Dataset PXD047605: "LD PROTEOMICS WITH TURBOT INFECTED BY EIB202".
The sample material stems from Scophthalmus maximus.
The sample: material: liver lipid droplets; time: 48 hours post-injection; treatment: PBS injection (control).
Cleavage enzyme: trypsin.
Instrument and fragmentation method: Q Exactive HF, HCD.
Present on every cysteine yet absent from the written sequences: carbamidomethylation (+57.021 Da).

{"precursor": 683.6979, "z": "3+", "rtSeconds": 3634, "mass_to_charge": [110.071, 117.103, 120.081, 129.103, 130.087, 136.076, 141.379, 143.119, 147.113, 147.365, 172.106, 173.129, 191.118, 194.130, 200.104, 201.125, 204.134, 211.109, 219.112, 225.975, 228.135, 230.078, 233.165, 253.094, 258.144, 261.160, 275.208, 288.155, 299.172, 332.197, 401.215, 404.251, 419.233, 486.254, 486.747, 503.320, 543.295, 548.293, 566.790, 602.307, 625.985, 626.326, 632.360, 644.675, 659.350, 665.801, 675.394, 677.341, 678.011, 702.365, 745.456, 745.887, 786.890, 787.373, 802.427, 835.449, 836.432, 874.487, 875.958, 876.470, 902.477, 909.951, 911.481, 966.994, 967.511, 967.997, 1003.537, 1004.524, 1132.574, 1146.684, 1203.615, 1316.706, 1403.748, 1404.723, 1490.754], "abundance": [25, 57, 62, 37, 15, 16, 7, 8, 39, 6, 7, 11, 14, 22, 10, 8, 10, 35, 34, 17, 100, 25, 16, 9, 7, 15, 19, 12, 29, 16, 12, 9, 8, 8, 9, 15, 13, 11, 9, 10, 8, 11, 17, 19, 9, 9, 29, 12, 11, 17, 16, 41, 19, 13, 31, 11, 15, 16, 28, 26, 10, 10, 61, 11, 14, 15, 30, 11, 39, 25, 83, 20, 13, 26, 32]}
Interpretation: VQAFLSSLAEEELEEVKK (almost certain, 99%)
PTMs: none; Mass error: +2.0 ppm; Matched intensity: 64%; Bonds covered: 15 of 17; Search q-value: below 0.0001; Order not shown by the fragments: V1-Q2, E15-V16
Peak labels:
m/z 147.113: y(1)
m/z 275.208: y(2)
m/z 503.320: y(4)
m/z 632.360: y(5)
m/z 745.456: y(6)
m/z 874.487: y(7)
m/z 1003.537: y(8)
m/z 1132.574: y(9)
m/z 566.790: y(9)++
m/z 1203.615: y(10)
m/z 602.307: y(10)++
m/z 1316.706: y(11)
m/z 1403.748: y(12)
m/z 702.365: y(12)++
m/z 1490.754: y(13)
m/z 745.887: y(13)++
m/z 802.427: y(14)++
m/z 875.958: y(15)++
m/z 911.481: y(16)++
m/z 228.135: b(2)
m/z 299.172: b(3)
m/z 129.103: y(1)-H2O
m/z 130.087: y(1)-NH3
m/z 902.477: y(16)-H2O++
m/z 966.994: y(17)-NH3++
m/z 211.109: b(2)-NH3
m/z 678.011: precursor-NH3+++
m/z 173.129: int. LS-CO
m/z 191.118: int. AF-CO
m/z 200.104: int. QA
m/z 201.125: int. LS
m/z 219.112: int. AF
m/z 233.165: int. FL-CO
m/z 261.160: int. FL
m/z 288.155: int. LSS
m/z 332.197: int. AFL
m/z 419.233: int. AFLS
m/z 486.254: int. EEVK
m/z 120.081: F immonium